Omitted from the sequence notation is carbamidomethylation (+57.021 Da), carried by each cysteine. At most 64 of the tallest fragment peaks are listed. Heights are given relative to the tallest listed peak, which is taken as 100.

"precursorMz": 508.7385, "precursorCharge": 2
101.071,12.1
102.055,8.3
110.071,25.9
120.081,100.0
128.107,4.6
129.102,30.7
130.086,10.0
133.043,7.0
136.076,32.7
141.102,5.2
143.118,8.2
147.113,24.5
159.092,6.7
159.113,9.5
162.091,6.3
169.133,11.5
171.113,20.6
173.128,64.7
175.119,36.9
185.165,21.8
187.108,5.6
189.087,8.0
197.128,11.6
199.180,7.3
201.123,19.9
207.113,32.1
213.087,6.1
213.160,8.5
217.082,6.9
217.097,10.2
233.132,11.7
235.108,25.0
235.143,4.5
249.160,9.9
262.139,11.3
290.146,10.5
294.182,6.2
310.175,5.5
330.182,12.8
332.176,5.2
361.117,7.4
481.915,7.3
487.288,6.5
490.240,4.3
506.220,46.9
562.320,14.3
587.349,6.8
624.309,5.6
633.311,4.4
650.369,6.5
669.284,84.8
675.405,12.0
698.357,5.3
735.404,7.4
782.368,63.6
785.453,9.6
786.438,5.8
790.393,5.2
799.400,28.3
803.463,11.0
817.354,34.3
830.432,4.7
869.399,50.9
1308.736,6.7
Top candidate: FSLYSEDR, near certain
Modified residues: none | Elemental formula: C45H65N11O16 | Monoisotopic mass: 1015.4611 Da | Intensity explained: 56% | Cleavages seen: 6 of 7 | Source protein: DNA replication licensing factor MCM7 (LOC107774668, A0A1S3YC25) | Measured neutral mass: 1015.462 Da | Stretches of unproven order: S5-E6
Peak annotations: 102.06 (imm. E), 120.08 (imm. F), 136.08 (imm. Y), 173.13 (int. SL-CO), 175.12 (y(1)), 189.09 (int. SE-CO), 201.12 (int. SL), 207.11 (a(2)), 217.08 (int. SE), 217.10 (b(2)-H2O), 235.11 (b(2)), 290.15 (y(2)), 330.18 (b(3)-H2O), 506.22 (y(4)), 669.28 (y(5)), 782.37 (y(6)), 869.40 (y(7))

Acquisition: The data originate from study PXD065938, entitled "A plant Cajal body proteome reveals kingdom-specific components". Material from Nicotiana benthamiana was analysed. Sample details: material: leaf nuclear fractions and isolated Cajal bodies; extract: fluorescence-activated sorted nuclei and particles, crosslink reversed; method: label-free, Orbitrap Exploris 480, top20 HCD; pooled peak list. enzyme=trypsin. Where isotope peaks gave a fragment's charge, it was converted to its singly charged m/z.